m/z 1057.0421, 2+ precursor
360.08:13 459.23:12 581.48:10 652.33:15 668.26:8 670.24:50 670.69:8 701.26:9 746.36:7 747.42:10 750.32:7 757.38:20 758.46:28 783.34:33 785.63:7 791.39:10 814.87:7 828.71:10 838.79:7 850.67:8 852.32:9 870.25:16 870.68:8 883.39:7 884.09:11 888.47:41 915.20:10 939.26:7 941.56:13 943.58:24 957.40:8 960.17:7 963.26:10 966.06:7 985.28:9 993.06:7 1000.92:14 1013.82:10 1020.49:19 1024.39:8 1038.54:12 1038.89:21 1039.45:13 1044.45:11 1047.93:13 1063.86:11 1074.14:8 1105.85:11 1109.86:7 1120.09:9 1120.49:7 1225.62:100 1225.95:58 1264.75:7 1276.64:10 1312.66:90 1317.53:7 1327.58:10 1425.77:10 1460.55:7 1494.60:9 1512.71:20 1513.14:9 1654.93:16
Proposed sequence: DSTLALSLSPANGQGEIVNAR
Certainty: 99%
Alternative assignments: nothing close
PTMs: none
Molecular formula: C88H149N27O33
Bond coverage: 10 of 20
Measured neutral mass: 2112.070 Da
What each peak is:
- y12, 1225.62
- y13, 1312.66
- b7-H2O, 670.24
- b9, 888.47
- b8-H2O, 783.34
- y7, 758.46
- y9, 943.58
- y15, 1512.71
- b17, 1654.93
- y3, 360.08
- parent-H2O++, 1047.93
- b11-H2O, 1038.54
- y4, 459.23
- y14, 1425.77
- b10, 985.28
- y6, 701.26
- b9-H2O, 870.68

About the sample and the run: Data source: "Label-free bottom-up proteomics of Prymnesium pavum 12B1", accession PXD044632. The analysed material came from Prymnesium parvum. Recorded for this sample: strain: 12B1; material: lyophilized cell pellet; extract: tryptic peptides (urea/SDS lysate). Digestion of the proteins employed trypsin. The peptide ions were fragmented by CID; the mass spectrometer was Orbitrap Fusion. Fragments were measured at unit resolution, so match them within 0.5 m/z.